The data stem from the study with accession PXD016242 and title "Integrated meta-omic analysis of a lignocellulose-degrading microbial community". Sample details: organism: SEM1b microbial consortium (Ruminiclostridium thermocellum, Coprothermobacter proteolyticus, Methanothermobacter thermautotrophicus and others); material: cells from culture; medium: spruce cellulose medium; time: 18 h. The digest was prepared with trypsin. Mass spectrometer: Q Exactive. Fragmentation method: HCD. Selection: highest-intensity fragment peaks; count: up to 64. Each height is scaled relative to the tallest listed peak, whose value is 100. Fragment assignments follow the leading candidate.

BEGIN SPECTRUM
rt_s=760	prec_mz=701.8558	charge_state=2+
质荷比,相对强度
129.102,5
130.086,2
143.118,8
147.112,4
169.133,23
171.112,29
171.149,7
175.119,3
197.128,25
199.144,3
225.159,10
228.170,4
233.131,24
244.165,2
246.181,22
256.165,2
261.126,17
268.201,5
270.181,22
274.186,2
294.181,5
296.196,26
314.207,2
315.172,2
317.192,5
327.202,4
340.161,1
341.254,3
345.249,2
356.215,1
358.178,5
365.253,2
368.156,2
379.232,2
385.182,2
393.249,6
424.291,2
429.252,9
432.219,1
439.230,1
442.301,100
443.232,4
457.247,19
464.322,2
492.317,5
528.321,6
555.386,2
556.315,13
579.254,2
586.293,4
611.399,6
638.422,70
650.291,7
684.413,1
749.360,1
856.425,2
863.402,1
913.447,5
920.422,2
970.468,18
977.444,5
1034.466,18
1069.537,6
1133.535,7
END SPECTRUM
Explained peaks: 143.118 is a2; 171.112 is b2; 175.119 is y1; 270.181 is b3; 579.254 is y5; 650.291 is y6; 749.360 is y7; 863.402 is y8; 920.422 is y9; 977.444 is y10; 1034.466 is y11; 1133.535 is y12
Best match: VAVVGGGNVAMDSAR (99%)
Modifications: none
Bonds covered: 10 of 14
From protein: Sulfide dehydrogenase subunit alpha (sudA, F4LU48)
Organism: Tepidanaerobacter acetatoxydans
Order not fixed by the main ion series: V1-A2, M11-A14